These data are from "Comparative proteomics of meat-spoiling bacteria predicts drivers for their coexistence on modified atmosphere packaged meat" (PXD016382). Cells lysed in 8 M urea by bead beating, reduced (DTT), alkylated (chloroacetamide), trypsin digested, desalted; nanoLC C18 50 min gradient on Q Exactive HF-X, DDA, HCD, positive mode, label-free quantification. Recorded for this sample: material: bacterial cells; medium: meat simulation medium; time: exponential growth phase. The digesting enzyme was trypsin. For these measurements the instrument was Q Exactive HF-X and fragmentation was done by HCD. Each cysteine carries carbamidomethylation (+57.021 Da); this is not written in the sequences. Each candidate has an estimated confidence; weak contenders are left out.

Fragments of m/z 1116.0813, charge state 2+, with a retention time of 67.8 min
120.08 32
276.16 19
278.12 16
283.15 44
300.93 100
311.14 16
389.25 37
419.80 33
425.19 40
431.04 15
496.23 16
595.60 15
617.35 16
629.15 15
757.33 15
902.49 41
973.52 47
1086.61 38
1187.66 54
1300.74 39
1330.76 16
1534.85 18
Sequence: FYNASNSFITLAGDLDILEK - 99%
Mods: none
Molecular formula: C102H155N23O33
Precursor error: +14.5 ppm
Cleavages seen: 12 of 19
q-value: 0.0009
Order not shown by the fragments: F1-Y2, S5-N6, S7-F8, G13-L15, D16-I17, E19-K20
Fragment assignments: {"1187.66": "y11+", "973.52": "y9+", "283.15": "a2+", "902.49": "y8+", "425.19": "b3+", "1300.74": "y12+", "1086.61": "y10+", "389.25": "y3+", "120.08": "imm F", "276.16": "y2+", "1534.85": "y14+", "496.23": "b4+", "617.35": "y5+", "278.12": "internal-YN", "311.14": "b2+"}